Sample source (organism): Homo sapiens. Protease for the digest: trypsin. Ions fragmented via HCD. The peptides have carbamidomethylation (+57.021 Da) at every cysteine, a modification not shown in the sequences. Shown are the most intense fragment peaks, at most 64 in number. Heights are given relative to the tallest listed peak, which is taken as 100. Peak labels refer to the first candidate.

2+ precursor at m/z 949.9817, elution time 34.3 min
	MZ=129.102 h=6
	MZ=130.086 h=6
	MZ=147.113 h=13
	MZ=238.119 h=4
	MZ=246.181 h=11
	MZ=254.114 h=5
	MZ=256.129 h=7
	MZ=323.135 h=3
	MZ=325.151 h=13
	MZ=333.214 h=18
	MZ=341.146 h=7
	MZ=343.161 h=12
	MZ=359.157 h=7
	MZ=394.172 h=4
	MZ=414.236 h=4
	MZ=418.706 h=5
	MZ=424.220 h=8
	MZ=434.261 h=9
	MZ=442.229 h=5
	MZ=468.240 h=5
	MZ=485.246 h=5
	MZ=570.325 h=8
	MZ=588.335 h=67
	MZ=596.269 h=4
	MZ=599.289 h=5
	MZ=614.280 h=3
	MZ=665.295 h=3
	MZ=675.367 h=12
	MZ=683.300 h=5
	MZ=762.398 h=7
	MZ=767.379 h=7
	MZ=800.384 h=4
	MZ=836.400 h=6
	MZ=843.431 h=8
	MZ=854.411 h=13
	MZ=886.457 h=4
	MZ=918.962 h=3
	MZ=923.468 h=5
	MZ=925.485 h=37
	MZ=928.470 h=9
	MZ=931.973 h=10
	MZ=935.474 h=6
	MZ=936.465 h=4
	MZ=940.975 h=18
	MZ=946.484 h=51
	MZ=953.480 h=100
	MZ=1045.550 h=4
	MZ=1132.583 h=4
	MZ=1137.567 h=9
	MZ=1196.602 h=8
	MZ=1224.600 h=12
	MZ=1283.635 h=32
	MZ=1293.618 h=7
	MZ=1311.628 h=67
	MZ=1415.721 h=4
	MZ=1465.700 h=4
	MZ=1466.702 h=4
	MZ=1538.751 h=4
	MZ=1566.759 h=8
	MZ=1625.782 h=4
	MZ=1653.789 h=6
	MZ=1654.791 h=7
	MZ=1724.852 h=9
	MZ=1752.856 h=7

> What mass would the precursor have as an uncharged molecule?
1897.949 Da; that is (m/z − 1.00728) times 2.

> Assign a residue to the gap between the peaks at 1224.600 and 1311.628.
With a residue mass of 87.032, serine (S) matches the gap of 87.028.

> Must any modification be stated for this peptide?
Yes, list acetylation on the N-terminus.

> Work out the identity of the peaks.
y1 +K 147.113 | y2 +V 246.181 | y3 +S 333.214 | y4 +T 434.261 | y6 +PG 588.335 | y7 +S 675.367 | y8 +S 762.398 | y10 +PS 946.484 | y11 +V 1045.550 | y12 +S 1132.583 | b4 485.246 | b6 +GG 599.289 | b8 +PA 767.379 | b9 +S 854.411 | b10 +V 953.480 | b12 +PS 1137.567 | b13 +S 1224.600 | b14 +S 1311.628 | b16 +PG 1465.700 | b17 +T 1566.759 | b18 +S 1653.789 | b19 +V 1752.856 | y1-H2O 129.102 | y1-NH3 130.086 | y6-H2O 570.325 | y10-H2O 928.470 | b2-H2O 254.114 | b9-H2O 836.400 | b10-H2O 935.474 | b10-H2O^2 468.240 | b14-H2O 1293.618 | a10 925.485 | a13 1196.602 | a14 1283.635 | a17 1538.751 | a18 1625.782 | a19 1724.852 | p-H2O^2 940.975 | int PAS-H2O 238.119 | int PAS 256.129 | int SPGT 343.161 | int PSSS 359.157 | int PGTSV 442.229 | b16 13C 1466.702 | b18 13C 1654.791

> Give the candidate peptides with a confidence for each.
[Acetyl]-TQGRGGPASVPSSSPGTSVK
Conf.: high

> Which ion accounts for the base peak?
m/z 953.480, ion b10, the first 10 residues (TQGRGGPASV), charge 1+.

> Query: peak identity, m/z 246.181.
Ion y2 is the peak at m/z 246.181: the last 2 residues (VK), charge 1+.

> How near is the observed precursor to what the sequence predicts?
Theoretical m/z 949.9820; mass error -0.3 ppm.